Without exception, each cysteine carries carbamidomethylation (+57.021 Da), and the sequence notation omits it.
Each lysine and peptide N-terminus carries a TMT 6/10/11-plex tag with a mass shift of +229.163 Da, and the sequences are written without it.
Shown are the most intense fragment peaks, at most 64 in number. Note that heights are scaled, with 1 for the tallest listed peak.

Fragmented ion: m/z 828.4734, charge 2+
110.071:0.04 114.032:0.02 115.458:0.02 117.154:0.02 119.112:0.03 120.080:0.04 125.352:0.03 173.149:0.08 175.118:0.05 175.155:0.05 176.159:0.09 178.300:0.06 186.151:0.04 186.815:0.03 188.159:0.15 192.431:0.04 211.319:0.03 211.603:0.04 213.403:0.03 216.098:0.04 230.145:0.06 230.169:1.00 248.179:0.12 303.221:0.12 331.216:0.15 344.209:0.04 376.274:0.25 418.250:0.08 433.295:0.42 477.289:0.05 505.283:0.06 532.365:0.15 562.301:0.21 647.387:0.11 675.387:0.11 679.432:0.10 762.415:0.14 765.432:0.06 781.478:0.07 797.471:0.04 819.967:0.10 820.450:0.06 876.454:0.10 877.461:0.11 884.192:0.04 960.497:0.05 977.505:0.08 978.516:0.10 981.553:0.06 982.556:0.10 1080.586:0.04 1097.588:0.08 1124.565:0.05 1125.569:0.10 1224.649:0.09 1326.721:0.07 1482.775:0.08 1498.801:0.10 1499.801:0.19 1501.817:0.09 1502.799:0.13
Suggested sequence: TSSGLSNTFVGK
Confidence: confident, 99%
Also possible: none found
Molecular formula: C67[13C]8H124N16[15N]2O23
Monoisotopic mass: 1654.9296 Da
Precursor error: +1.6 ppm
Matched intensity: 57%
Backbone bonds with an ion: 11 of 11
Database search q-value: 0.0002
Protein: Sentrin-specific protease 1 (Senp1, P59110)
Protein's organism: Mus musculus
Measured neutral mass: 1654.932 Da
Order taken from the database: none
Labelled peaks: 376.274 -> y1; 433.295 -> y2; 532.365 -> y3; 679.432 -> y4; 981.553 -> y7; 331.216 -> b1; 418.250 -> b2; 505.283 -> b3; 562.301 -> b4; 675.387 -> b5; 762.415 -> b6; 876.454 -> b7; 977.505 -> b8; 1124.565 -> b9; 303.221 -> a1; 477.289 -> a3; 647.387 -> a5; 120.080 -> imm(F); 230.169 -> cleaved tag; 877.461 -> b7 iso1; 978.516 -> b8 iso1

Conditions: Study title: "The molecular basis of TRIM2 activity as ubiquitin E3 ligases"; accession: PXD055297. The study covers Homo sapiens and Mus musculus. The sample: method: TMT isobaric labelling, high pH reversed-phase fractionation, nanoLC-MS/MS DDA; fraction: fraction 3. The digesting enzyme was trypsin. Fragmentation: HCD.